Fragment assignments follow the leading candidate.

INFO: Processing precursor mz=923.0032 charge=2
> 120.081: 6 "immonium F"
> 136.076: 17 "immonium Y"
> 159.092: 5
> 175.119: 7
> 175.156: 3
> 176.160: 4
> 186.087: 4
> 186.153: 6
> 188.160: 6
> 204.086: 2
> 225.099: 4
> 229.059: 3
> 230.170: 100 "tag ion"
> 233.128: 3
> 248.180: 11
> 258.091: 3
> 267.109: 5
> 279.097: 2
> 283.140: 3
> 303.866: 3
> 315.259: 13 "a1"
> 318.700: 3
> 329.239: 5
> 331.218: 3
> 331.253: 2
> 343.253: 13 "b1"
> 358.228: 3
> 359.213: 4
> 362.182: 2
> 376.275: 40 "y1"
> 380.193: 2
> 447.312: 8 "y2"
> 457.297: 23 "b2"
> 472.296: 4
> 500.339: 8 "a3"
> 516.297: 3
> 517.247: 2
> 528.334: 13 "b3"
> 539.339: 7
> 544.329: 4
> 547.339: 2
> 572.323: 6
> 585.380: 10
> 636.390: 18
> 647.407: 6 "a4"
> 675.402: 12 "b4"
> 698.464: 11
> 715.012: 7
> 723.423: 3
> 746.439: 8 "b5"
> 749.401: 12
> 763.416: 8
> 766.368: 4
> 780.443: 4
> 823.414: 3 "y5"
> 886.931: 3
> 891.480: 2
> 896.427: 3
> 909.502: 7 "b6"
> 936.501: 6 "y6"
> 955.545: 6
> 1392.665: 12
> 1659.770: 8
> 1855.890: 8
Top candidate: [+229.1629]-INAFAYLEC[+57.0215]SAK[+229.1629] - confident
Modifications: a TMT 6/10/11-plex tag on the N-terminus, carbamidomethylation on C9 and a TMT 6/10/11-plex tag on K12; Chemical formula: C78[13C]8H135N17[15N]2O23S; Mass error: +0.6 ppm; Matched intensity: 53%; Bonds covered: 9 of 11; Order not fixed by the main ion series: E8-S10

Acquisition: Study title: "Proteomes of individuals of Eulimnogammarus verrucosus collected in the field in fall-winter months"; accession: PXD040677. Experimental condition: organism: Eulimnogammarus verrucosus; material: whole body; setting: lake littoral, field collected. Enzymatic digestion was performed using trypsin. Spectra from Q Exactive HF. The software merged each recognised isotope cluster into one peak at charge 1.